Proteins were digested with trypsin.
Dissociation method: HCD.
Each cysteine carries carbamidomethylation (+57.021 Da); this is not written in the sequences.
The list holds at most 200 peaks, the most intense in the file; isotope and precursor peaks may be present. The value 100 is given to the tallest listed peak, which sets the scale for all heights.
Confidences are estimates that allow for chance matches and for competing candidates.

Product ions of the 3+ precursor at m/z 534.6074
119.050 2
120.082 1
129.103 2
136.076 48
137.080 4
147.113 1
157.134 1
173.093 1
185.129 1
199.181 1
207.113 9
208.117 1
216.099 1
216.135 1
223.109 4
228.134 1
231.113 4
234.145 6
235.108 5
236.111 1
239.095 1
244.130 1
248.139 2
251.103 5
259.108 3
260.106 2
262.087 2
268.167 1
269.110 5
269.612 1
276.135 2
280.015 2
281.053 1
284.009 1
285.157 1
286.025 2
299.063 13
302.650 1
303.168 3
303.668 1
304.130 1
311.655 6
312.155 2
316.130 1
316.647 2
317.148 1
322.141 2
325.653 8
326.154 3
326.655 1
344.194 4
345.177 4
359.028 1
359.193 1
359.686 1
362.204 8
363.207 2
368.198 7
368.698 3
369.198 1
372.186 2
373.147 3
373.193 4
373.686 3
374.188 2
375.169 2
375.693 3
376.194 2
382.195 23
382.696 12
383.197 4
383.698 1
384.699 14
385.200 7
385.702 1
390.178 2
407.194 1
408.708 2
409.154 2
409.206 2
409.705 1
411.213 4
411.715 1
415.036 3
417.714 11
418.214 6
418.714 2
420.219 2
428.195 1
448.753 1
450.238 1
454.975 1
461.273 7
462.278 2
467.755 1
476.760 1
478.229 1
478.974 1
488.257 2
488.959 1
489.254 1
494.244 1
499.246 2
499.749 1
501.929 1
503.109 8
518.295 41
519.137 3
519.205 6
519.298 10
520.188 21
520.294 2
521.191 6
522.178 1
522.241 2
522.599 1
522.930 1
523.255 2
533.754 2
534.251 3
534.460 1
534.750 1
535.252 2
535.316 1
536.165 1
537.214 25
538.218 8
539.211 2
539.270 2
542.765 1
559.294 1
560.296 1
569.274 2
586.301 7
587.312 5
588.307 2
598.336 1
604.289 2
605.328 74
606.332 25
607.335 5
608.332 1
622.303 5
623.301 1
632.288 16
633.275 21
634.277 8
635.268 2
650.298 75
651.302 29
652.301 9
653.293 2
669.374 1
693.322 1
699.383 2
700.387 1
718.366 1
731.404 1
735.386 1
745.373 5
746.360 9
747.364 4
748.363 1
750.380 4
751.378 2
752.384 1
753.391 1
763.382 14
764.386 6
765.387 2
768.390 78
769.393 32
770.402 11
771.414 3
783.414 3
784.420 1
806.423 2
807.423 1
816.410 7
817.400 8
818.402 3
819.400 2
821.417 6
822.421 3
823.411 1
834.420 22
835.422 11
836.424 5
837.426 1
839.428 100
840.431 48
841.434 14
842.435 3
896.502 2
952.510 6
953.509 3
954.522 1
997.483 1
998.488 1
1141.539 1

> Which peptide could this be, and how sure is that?
* QFGGM(ox)LLAYSGVQSK (prob. 0.99)

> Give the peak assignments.
839.43 is y8, 768.39 is y7, 650.30 is b6, 605.33 is y6, 840.43 is y8 isotope, 136.08 is Imm-Y, 518.30 is y5, 769.39 is y7 isotope, 651.30 is b6 isotope, 606.33 is y6 isotope, 537.21 is b5, 834.42 is b8, 520.19 is b5-17, 633.28 is b6-17, 632.29 is b6-18, 384.70 is y7^2+, 841.43 is y8 2nd isotope, 763.38 is b7, 835.42 is b8 isotope, 770.40 is y7 2nd isotope, 519.30 is y5 isotope, 652.30 is b6 2nd isotope, 207.11 is internal AY-28, 746.36 is b7-17, 817.40 is b8-17, 362.20 is y3, 538.22 is b5 isotope, 634.28 is b6-17 isotope, 816.41 is b8-18, 461.27 is y4, 385.20 is y7^2+ isotope, 586.30 is b6-64, 764.39 is b7 isotope, 521.19 is b5-17 isotope, 821.42 is y8-18, 234.15 is y2, 952.51 is y9, 519.21 is b5-18, 745.37 is b7-18, 836.42 is b8 2nd isotope, 607.34 is y6 2nd isotope, 235.11 is internal AY, 251.10 is internal YS, 587.31 is y6-18, 622.30 is a6, 411.21 is y8-18^2+, 223.11 is internal YS-28, 750.38 is y7-18, 344.19 is y3-18, 747.36 is b7-17 isotope, 137.08 is Imm-Y isotope, 345.18 is y3-17, 818.40 is b8-17 isotope, 303.17 is y6^2+, 822.42 is y8-18 isotope, 842.44 is y8 3rd isotope, 953.51 is y9 isotope, 259.11 is b2-17, 375.69 is y7-18^2+, 262.09 is internal GGM(ox), 751.38 is y7-18 isotope, 765.39 is b7 2nd isotope, 699.38 is b7-64, 248.14 is a2, 276.14 is b2, 409.15 is internal FGGM(ox), 420.22 is y8^2+, 322.14 is internal AYS, 129.10 is y1-18, 819.40 is b8-17 2nd isotope, 376.19 is y7-18^2+ isotope, 462.28 is y4 isotope, 806.42 is a8, 390.18 is b4, 363.21 is y3 isotope, 372.19 is internal SGVQ, 375.17 is internal GGM(ox)L, 147.11 is y1, 303.67 is y6^2+ isotope, 385.70 is y7^2+ 2nd isotope, 120.08 is Imm-F, 623.30 is a6 isotope, 735.39 is a7, 837.43 is b8 3rd isotope, 748.36 is b7-17 2nd isotope, 411.72 is y8-18^2+ isotope, 185.13 is internal LA, 998.49 is b9 isotope, 997.48 is b9, 173.09 is y3-17^2+, 157.13 is internal LA-28, 752.38 is y7-18 2nd isotope, 304.13 is internal AYS-18, 467.76 is y9-18^2+, 1141.54 is b11, 476.76 is y9^2+, 244.13 is internal SGV, 208.12 is internal AY-28 isotope, 700.39 is b7-64 isotope, 316.13 is b3-17, 807.42 is a8 isotope, 216.14 is y2-18, 753.39 is y7-18 3rd isotope, 285.16 is internal GVQ, 228.13 is internal VQ, 216.10 is internal QS, 236.11 is internal AY isotope, 407.19 is internal YSGV